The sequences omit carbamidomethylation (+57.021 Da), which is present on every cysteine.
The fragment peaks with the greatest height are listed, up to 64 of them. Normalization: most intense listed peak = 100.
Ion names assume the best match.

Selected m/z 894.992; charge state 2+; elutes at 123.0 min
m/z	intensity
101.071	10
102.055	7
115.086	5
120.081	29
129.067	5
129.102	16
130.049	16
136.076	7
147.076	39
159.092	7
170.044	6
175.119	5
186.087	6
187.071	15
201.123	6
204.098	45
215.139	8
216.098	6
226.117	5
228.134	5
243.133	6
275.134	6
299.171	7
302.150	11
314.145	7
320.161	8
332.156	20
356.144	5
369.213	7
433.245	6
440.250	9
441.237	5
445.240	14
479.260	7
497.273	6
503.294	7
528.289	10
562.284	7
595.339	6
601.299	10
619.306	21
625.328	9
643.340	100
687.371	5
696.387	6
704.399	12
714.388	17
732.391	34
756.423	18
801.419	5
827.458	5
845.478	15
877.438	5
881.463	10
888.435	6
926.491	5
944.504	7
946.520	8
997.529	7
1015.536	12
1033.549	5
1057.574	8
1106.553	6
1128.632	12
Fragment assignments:
147.076: y1
204.098: y2
275.134: y3
332.156: y4
445.240: y5
643.340: y7
756.423: y8
944.504: y10
320.161: b3
433.245: b4
562.284: b5
619.306: b6
732.391: b7
845.478: b8
946.520: b9
1033.549: b10
129.067: y1-H2O
130.049: y1-NH3
186.087: y2-H2O
187.071: y2-NH3
314.145: y4-H2O
625.328: y7-H2O
926.491: y10-H2O
302.150: b3-H2O
601.299: b6-H2O
827.458: b8-H2O
1015.536: b10-H2O
1128.632: b11-H2O
704.399: a7
201.123: SL internal
215.139: IT internal
243.133: LE internal
299.171: LGAG internal
369.213: PTLG internal
440.250: PTLGA internal
497.273: PTLGAG internal
101.071: Imm-Q
102.055: Imm-E
120.081: Imm-F
Interpretation: ATFLEGIITSLPTLGAGQ (secure, 99%)
Modified residues: none | Formula: C81H133N19O26 | Theoretical neutral mass: 1787.9669 Da | Bond coverage: 14 of 17 | Observed mass: 1787.969 Da

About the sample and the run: Sample details: material: tempeh; extract: SDS lysate, S-Trap tryptic peptides. The proteins underwent trypsin digestion. Measured on Orbitrap Exploris 480 (HCD).